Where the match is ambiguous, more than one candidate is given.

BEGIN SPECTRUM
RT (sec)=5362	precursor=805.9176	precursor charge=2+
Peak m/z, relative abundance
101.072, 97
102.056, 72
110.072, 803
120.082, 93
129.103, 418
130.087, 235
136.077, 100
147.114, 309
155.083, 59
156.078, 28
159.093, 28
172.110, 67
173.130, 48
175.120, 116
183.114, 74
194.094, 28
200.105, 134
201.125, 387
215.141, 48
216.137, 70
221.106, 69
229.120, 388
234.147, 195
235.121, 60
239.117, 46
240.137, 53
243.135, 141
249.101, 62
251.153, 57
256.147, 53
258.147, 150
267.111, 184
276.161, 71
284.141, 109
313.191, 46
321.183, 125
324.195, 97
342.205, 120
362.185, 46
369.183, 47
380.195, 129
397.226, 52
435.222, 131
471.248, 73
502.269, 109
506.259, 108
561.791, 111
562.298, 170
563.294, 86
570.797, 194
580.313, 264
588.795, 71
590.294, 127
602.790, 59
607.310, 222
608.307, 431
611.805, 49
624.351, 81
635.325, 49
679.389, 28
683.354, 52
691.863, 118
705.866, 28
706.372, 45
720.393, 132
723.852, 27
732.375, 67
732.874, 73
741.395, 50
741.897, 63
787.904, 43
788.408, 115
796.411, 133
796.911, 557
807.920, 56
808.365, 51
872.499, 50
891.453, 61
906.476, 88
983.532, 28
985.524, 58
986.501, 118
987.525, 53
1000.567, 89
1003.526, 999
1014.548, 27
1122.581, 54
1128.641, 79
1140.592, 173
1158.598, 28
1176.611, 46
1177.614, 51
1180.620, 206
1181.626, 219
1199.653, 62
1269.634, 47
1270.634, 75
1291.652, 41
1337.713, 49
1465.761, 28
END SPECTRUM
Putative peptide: EVLEHPWITANSSK, probability 99%
PTMs: none
Molecular formula: C72H111N19O23
Precursor mass error: +6.6 ppm
Intensity explained: 71%
Backbone bonds with an ion: 13 of 13
Measured neutral mass: 1609.821 Da
Explained peaks: a1 = 102.056 | imm. H = 110.072 | y1-H2O = 129.103 | y1-NH3 = 130.087 | y1 = 147.114 | imm. W = 159.093 | a2 = 201.125 | int. IT = 215.141 | y2-H2O = 216.137 | b2 = 229.120 | y2 = 234.147 | int. HP = 235.121 | int. EH-CO = 239.117 | int. LE = 243.135 | int. EH-H2O = 249.101 | int. PW-CO = 256.147 | int. EH = 267.111 | int. PW = 284.141 | y3 = 321.183 | b3-H2O = 324.195 | b3 = 342.205 | int. LEH-H2O = 362.185 | int. LEH = 380.195 | int. PWI = 397.226 | y4 = 435.222 | b4 = 471.248 | y9++ = 502.269 | y5 = 506.259 | y10-H2O++ = 561.791 | y10++ = 570.797 | a5 = 580.313 | b5-H2O = 590.294 | y6 = 607.310 | b5 = 608.307 | y11++ = 635.325 | y12-NH3++ = 683.354 | y12++ = 691.863 | y7 = 720.393 | b13-H2O++ = 723.852 | b13++ = 732.874 | y13++ = 741.395 | y13++ M+1 = 741.897 | precursor-H2O++ = 796.911 | b7 = 891.453 | y8 = 906.476 | y9-H2O = 985.524 | y9 = 1003.526 | y10-H2O = 1122.581 | y10 = 1140.592 | b10-H2O = 1158.598 | b10 = 1176.611 | b10 M+1 = 1177.614 | y11 = 1269.634

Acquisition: In terms of species, the sample is from Homo sapiens. Sample details: material: cell line; strain: IOSE397. Proteolysis: trypsin. Fragmentation was carried out by HCD.